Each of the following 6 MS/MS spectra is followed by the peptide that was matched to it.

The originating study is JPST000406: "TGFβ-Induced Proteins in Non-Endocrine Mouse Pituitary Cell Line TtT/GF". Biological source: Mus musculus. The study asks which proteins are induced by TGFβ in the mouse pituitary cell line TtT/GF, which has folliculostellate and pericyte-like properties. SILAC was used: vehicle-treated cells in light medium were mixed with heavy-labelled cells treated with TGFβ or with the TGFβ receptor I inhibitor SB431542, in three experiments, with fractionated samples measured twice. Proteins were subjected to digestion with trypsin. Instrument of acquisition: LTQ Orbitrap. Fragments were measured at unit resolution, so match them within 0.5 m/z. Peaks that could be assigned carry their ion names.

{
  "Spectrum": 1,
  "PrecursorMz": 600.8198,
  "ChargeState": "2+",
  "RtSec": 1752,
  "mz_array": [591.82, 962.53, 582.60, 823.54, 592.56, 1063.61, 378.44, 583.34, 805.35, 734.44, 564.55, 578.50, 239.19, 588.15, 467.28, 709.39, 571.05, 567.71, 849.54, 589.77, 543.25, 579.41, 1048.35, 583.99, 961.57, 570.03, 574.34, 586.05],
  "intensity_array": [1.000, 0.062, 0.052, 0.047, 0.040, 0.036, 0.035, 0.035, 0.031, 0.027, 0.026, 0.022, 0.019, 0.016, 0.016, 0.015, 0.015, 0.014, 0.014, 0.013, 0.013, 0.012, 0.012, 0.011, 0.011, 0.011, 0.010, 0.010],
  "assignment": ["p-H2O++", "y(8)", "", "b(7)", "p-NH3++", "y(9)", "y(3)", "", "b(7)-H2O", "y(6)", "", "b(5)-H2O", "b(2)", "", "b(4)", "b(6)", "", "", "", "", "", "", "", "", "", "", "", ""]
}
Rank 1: HTLDELNPQK[+6.0201], probability 0.99
Elemental formula: C45[13C]6H83N15O18
Precursor error: +0.7 ppm
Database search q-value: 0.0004

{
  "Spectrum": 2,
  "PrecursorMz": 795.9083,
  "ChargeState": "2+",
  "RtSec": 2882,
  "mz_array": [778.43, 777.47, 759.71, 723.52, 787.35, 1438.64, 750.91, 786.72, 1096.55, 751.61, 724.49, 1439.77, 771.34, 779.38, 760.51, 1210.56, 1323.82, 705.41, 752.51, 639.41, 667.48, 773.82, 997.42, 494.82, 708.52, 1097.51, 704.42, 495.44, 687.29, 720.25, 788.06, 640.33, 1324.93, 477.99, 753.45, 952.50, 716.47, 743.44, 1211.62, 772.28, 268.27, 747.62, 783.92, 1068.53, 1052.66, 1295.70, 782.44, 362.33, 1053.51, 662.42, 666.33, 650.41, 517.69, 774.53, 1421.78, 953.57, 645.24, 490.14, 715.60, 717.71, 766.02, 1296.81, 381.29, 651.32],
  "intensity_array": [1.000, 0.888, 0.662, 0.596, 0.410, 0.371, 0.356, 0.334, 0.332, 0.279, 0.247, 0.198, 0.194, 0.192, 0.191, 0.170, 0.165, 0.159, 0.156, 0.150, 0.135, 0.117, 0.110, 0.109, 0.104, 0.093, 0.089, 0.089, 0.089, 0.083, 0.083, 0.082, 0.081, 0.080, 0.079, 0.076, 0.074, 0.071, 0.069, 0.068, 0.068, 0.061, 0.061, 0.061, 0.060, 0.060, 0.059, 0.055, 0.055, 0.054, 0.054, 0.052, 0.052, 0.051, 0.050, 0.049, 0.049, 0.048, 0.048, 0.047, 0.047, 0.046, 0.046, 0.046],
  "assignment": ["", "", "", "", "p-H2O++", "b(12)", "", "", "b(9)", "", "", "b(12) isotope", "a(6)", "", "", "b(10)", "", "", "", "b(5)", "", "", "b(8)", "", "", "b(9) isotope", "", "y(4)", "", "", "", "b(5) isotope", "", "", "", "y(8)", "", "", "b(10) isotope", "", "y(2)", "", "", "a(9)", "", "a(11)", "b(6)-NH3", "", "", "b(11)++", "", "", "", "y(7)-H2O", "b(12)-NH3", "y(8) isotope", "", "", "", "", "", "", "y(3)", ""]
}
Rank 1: R[+6.0201]NQSFC[+57.0215]PTVNLDK[+6.0201], probability 0.99
Elemental formula: C54[13C]12H107N21O22S
Precursor error: -0.1 ppm
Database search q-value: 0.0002

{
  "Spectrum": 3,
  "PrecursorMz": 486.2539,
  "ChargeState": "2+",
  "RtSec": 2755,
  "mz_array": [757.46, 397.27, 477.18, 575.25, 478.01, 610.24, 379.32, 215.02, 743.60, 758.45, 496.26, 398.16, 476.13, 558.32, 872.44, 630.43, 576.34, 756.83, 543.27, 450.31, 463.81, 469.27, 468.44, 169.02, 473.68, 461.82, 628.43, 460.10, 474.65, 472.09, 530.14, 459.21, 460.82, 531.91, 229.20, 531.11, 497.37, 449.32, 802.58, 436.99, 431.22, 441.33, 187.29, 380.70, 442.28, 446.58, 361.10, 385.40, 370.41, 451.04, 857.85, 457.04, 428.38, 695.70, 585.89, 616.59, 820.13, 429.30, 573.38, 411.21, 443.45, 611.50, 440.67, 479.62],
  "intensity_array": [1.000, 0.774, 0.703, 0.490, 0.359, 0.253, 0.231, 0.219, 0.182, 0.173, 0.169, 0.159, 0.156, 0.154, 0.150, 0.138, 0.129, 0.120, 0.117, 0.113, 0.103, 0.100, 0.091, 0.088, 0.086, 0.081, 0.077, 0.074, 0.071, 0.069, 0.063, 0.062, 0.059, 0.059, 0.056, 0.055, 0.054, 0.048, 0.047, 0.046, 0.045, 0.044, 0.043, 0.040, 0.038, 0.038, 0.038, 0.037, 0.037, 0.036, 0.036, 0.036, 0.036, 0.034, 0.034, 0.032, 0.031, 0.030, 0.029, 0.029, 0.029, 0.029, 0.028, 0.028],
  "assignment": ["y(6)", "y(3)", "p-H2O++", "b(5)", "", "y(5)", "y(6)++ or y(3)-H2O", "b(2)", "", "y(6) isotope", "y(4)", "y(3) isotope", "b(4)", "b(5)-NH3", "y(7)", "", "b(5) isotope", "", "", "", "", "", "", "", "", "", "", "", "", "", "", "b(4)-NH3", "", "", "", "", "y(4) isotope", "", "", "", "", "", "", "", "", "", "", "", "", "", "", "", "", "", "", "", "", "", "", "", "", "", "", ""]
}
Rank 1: VDFNVPM[+15.9949]K[+6.0201], probability 0.95
Elemental formula: C37[13C]6H68N10O13S
Precursor error: +4.4 ppm
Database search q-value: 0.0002

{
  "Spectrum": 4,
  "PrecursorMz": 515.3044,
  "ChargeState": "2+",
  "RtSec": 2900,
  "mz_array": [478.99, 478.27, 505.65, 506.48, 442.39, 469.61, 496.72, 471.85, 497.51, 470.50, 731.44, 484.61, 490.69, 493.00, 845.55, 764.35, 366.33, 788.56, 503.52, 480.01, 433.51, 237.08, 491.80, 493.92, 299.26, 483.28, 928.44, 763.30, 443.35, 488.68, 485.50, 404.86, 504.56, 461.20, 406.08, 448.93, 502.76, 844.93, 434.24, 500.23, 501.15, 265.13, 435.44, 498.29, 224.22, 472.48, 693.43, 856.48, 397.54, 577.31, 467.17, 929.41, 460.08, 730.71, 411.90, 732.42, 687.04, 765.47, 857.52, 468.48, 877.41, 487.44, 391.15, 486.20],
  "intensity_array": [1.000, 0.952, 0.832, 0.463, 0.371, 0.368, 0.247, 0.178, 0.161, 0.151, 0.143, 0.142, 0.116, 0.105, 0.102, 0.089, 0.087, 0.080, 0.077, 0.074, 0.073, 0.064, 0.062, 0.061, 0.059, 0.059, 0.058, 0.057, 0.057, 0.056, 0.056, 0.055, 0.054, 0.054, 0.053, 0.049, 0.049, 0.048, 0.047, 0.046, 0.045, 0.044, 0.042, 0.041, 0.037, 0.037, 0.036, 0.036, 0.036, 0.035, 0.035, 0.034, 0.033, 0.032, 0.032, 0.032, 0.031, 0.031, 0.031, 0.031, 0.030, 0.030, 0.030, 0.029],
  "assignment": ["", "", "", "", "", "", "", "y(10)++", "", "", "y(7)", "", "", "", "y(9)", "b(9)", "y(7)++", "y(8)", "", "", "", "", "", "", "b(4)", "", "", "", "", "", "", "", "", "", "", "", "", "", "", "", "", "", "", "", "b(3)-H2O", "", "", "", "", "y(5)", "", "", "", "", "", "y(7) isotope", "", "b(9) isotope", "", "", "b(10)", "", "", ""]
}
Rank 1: SPGGPGPLTLK[+6.0201], probability 0.85
Elemental formula: C40[13C]6H78N12O14
Precursor error: -1.9 ppm
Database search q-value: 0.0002

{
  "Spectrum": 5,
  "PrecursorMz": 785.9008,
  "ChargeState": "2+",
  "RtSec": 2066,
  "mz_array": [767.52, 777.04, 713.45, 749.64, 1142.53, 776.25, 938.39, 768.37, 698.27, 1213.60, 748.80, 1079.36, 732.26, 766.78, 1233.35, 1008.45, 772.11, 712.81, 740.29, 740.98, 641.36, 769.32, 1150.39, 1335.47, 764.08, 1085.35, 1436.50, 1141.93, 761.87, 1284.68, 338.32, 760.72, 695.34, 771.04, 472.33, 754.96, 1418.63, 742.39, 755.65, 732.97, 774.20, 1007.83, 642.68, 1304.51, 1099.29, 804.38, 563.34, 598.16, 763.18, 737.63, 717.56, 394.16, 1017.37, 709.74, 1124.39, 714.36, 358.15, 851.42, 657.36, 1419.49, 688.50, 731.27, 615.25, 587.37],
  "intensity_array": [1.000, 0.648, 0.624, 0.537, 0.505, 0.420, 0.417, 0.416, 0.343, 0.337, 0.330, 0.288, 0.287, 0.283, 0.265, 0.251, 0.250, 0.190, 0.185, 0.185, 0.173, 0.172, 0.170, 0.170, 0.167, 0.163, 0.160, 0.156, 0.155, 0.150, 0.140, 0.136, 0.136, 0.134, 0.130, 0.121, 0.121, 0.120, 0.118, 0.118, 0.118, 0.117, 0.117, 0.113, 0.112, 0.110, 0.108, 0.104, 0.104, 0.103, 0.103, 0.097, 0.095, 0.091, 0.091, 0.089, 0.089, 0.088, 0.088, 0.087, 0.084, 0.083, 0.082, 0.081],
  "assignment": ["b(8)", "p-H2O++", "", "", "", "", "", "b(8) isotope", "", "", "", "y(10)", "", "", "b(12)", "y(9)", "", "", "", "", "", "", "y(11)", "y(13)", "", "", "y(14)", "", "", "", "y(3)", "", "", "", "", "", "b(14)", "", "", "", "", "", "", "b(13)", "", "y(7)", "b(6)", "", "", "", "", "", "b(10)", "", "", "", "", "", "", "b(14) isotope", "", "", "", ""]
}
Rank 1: K[+6.0201]TGQAAGFSYTDANK[+6.0201], probability 0.99
Elemental formula: C55[13C]12H103N19O24
Precursor error: +2.8 ppm
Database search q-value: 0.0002

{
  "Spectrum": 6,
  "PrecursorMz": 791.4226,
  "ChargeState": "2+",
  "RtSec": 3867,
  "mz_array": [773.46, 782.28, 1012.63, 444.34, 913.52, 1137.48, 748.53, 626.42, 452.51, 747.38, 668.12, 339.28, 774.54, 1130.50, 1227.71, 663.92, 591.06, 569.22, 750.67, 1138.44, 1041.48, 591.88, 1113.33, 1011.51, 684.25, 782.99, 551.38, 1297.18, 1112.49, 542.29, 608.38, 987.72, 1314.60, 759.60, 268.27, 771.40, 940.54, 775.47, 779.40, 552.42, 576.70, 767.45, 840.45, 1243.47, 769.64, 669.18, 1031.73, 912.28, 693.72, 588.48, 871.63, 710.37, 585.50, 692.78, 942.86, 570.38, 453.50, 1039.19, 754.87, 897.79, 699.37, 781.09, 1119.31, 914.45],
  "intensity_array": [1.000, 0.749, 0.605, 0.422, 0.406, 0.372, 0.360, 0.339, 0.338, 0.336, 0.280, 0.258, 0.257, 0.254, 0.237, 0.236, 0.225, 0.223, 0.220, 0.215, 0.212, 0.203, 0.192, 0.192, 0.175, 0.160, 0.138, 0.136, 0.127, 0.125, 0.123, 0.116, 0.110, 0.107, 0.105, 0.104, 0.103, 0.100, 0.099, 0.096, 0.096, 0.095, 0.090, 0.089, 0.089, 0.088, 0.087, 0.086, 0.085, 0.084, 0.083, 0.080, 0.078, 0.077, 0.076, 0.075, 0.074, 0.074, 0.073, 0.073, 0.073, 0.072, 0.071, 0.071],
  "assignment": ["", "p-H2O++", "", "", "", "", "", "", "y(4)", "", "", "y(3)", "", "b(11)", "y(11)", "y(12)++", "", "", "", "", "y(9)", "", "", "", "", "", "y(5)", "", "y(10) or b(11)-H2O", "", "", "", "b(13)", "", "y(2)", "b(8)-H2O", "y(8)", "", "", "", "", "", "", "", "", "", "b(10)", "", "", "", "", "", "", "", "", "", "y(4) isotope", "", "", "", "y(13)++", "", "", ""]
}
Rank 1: LAAVDATM[+15.9949]NQVLASR[+6.0201], probability 0.99
Elemental formula: C59[13C]6H114N20O23S
Precursor error: +1.2 ppm
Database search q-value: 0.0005